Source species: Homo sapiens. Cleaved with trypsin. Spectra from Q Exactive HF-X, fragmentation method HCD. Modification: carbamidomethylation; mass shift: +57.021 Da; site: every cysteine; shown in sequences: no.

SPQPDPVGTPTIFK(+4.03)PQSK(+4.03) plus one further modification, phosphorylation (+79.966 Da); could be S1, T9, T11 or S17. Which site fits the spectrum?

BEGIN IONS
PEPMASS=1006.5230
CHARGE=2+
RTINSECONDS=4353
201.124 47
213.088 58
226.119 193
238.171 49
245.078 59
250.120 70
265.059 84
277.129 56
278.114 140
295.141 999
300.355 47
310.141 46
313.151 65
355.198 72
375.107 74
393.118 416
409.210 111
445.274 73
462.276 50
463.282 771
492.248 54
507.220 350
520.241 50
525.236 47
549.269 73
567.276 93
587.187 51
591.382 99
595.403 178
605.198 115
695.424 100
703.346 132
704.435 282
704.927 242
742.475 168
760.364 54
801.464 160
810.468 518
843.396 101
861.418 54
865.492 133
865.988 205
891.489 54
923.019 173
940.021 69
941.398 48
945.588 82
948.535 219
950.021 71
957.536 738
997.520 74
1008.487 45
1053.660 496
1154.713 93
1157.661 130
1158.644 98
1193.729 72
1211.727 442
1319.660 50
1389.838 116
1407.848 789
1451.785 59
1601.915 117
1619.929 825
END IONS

S1 fits y(15)^2 at 810.468, y(13) at 1407.848 and y(15) at 1619.929; the alternative, T9, fails to. Modification at S1 explains y(15)^2 at 810.468, y(13) at 1407.848 and y(15) at 1619.929; modification at T11 does not. y(4) at 463.282, y(13) at 1407.848 and y(15) at 1619.929: consistent with S1, not with S17. S1 is the site: S(+79.97)PQPDPVGTPTIFK(+4.03)PQSK(+4.03).

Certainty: 99%
Fragment assignments:
* 295.141 = b(3)-H3PO4
* 1619.929 = y(15)
* 1407.848 = y(13)
* 463.282 = y(4)
* 957.536 = precursor-H3PO4^2
* 810.468 = y(15)^2
* 1053.660 = y(9)
* 1211.727 = y(11)
* 393.118 = b(3)
* 507.220 = b(5)-H3PO4
* 865.988 = y(16)-NH3^2
* 226.119 = internal PQ
* 595.403 = y(5)
* 923.019 = y(17)^2
* 742.475 = y(6)
* 801.464 = y(15)-H2O^2
* 865.492 = y(16)-H2O^2
* 703.346 = b(7)-H3PO4
* 1601.915 = y(15)-H2O
* 1389.838 = y(13)-H2O
* 605.198 = b(5)
* 409.210 = internal PDPV
* 695.424 = y(13)-H2O^2
* 591.382 = internal PTIFK(+4.03)
* 567.276 = internal PDPVGT
* 1154.713 = y(10)
* 265.059 = b(2)
* 375.107 = b(3)-H2O
* 997.520 = precursor-H2O^2
* 445.274 = y(4)-H2O
* 355.198 = internal PVGT
* 313.151 = internal PQS
* 1451.785 = b(14)-H3PO4
* 213.088 = internal PD
* 861.418 = b(9)-H3PO4
* 760.364 = b(8)-H3PO4
* 587.187 = b(5)-H2O
* 1319.660 = b(13)-H3PO4
* 238.171 = y(2)
* 310.141 = internal PDP